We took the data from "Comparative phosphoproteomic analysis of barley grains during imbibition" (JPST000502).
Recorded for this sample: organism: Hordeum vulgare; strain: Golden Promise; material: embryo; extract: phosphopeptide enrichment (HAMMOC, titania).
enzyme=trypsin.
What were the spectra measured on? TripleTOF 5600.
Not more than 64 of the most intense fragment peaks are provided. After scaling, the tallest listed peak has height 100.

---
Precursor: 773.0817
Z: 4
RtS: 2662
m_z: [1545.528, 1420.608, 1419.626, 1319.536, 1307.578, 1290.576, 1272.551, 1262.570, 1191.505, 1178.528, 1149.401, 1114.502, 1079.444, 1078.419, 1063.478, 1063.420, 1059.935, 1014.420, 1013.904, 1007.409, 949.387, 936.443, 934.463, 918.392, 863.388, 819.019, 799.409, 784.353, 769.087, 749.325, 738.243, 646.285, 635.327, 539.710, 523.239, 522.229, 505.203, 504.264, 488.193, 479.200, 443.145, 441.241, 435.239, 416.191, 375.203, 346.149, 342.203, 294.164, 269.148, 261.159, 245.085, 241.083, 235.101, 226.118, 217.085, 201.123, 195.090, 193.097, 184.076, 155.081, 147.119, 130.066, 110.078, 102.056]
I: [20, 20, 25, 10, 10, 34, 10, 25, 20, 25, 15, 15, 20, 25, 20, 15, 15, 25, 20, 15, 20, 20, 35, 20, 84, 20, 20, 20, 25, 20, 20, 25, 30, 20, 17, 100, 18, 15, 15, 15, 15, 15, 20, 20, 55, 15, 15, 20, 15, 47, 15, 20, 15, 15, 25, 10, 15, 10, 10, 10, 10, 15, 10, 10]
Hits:
1) RHFC[Glutathione]GTALVEFSEEDEANNIM[Oxidation]NNK (0.85)
Modified residues: glutathionylation on C4 and oxidation on M21 | Formula: C126H193N37O48S3 | Theoretical neutral mass: 3088.2961 Da | Mass error: +0.5 ppm | Matched intensity: 49% | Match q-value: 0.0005
Peak annotations: 261.159 = y2, 375.203 = y3, 522.229 = y4, 635.327 = y5, 863.388 = y7, 1063.478 = y9, 1178.528 = y10, 1307.578 = y11, 294.164 = b2, 441.241 = b3, 1078.419 = b7, 539.710 = b7^2+, 1191.505 = b8, 1290.576 = b9, 1419.626 = b10, 1013.904 = b15^2+, 505.203 = y4-17, 799.409 = y7-64, 523.239 = y9-18^2+, 1272.551 = b9-18, 217.085 = SE internal, 342.203 = LVE internal, 102.056 = imm. E